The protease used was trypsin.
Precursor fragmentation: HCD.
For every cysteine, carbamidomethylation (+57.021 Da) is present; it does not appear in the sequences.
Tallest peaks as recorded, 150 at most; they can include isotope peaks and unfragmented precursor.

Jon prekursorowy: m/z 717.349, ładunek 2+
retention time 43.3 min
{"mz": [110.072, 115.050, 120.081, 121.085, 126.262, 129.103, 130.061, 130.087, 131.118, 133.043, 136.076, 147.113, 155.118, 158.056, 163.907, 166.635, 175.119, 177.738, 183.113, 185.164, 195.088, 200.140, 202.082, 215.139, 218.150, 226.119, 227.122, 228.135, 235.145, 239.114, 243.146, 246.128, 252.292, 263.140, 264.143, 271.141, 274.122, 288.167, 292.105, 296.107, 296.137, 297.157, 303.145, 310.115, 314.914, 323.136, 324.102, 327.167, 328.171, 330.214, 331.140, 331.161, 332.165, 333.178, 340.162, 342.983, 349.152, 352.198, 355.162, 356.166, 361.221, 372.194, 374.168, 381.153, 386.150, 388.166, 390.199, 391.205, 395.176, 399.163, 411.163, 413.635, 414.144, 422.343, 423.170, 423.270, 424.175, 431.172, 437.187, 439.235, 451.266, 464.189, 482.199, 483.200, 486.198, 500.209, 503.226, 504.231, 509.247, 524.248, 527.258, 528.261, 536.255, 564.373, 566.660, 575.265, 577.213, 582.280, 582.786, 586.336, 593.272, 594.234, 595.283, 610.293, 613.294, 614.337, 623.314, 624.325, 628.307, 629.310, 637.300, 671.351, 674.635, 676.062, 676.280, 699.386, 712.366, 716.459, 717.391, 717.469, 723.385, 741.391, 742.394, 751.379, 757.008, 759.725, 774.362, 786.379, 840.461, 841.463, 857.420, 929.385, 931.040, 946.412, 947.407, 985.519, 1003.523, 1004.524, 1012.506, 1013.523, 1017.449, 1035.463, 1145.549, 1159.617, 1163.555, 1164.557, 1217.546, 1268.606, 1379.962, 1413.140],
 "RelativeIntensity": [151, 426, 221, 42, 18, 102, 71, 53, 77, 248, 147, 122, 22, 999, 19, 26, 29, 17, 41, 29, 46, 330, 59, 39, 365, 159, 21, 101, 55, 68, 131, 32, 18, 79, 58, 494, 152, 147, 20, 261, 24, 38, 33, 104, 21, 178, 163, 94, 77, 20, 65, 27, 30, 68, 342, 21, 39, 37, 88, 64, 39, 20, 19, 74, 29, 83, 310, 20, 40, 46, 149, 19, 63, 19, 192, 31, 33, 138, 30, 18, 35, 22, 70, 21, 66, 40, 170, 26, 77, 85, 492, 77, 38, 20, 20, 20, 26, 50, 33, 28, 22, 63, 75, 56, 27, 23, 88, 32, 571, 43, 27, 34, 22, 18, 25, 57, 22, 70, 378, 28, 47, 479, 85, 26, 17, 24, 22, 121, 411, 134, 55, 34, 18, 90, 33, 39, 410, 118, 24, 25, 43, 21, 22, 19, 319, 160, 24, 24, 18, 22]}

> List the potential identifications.
[Carbamyl]-NICYVITHGDAK
How sure: 0.99

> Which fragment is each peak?
110.072 → imm(H)
129.103 → y1-H2O+
130.061 → a1+
130.087 → y1-NH3+
133.043 → imm(C(cam))
136.076 → imm(Y)
147.113 → y1+
158.056 → b1+
195.088 → internal HG
200.140 → y2-H2O+
215.139 → internal IT
218.150 → y2+
235.145 → internal YV-CO
239.114 → internal TH
243.146 → a2+
246.128 → internal IC-CO
263.140 → internal YV
271.141 → b2+
274.122 → internal IC
296.107 → internal CY-CO
296.137 → internal THG
310.115 → internal HGD
324.102 → internal CY
333.178 → y3+
352.198 → internal ITH
381.153 → internal HGDA
390.199 → y4+
391.205 → y4+ 13C
411.163 → internal THGD
414.144 → b3-NH3+
423.170 → internal CYV
424.175 → internal CYV 13C
431.172 → b3+
437.187 → internal ICY
451.266 → internal VITH
509.247 → y5-H2O+
527.258 → y5+
528.261 → y5+ 13C
536.255 → internal ICYV
577.213 → b4-NH3+
582.280 → y10++
582.786 → y10++ 13C
594.234 → b4+
610.293 → y6-H2O+
628.307 → y6+
629.310 → y6+ 13C
676.280 → b5-NH3+
723.385 → y7-H2O+
741.391 → y7+
742.394 → y7+ 13C
840.461 → y8+
841.463 → y8+ 13C
985.519 → y9-H2O+
1003.523 → y9+
1004.524 → y9+ 13C
1145.549 → y10-H2O+
1163.555 → y10+
1164.557 → y10+ 13C

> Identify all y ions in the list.
y1, y2, y3, y4, y5, y6, y7, y8, y9 and y10.

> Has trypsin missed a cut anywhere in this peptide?
None.

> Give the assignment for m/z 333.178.
Identity of m/z 333.178: y3+ - the last 3 residues (DAK), charge 1+.

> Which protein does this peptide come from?
Myosin regulatory light chain 11 (MYL11, Q96A32), residues 155 to 166.